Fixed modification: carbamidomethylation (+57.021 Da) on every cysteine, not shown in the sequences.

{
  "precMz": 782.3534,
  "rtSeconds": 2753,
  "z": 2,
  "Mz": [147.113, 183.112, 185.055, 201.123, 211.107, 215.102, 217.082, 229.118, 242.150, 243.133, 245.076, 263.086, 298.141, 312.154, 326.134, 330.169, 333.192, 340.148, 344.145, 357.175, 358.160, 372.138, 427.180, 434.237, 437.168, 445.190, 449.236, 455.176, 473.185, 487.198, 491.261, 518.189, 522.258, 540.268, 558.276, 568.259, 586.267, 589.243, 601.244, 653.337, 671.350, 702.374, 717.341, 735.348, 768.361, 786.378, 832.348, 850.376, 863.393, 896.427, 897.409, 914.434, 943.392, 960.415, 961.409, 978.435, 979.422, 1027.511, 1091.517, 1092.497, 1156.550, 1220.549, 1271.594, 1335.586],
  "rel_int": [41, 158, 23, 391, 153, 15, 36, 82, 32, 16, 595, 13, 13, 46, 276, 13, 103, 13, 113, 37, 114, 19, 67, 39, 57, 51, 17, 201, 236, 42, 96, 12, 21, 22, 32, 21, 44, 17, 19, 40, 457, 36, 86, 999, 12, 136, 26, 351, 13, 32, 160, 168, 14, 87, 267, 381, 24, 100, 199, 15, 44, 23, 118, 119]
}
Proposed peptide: EVDEIQDPM(ox)GTWK - 0.99
Formula: C67H102N16O25S
Monoisotopic mass: 1562.6923 Da
Mass error: -0.0 ppm
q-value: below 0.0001
Organism: Sordaria macrospora
Neutral mass: 1562.692 Da
Peak labels:
y6 735.348
int(DE) 245.076
y6-CH4SO 671.350
a2 201.123
y8 978.435
y7 850.376
b3-H2O 326.134
y8-NH3 961.409
b4 473.185
b4-H2O 455.176
y9 1091.517
y8-CH4SO 914.434
b2-H2O 211.107
y7-CH4SO 786.378
y11 1335.586
y11-CH4SO 1271.594
int(DEI) 358.160
b3 344.145
y2 333.192
y4 491.261
y8-H2O 960.415
y6-H2O 717.341
b2 229.118
a4 445.190
b5 586.267
y1 147.113
y3 434.237
int(IQD) 357.175
int(DE-CO) 217.082
int(IQ) 242.150
a5 558.276
y10 1220.549
b5-H2O 568.259
int(PM(ox)GTW) 589.243
int(EI) 243.133
int(VD) 215.102
int(DEI-H2O) 340.148

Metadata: Sample species: Sordaria macrospora. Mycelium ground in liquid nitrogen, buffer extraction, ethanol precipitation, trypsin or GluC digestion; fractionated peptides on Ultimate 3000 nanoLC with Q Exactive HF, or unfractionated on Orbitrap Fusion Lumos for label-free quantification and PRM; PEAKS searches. Experimental condition: strain: R19027 (wild type); genotype: wild type; genome: PRJNA391581; material: mycelium; time: 7 days; medium: BMM liquid medium; method: trypsin digestion, pH 8. The peptides come from proteins digested with trypsin.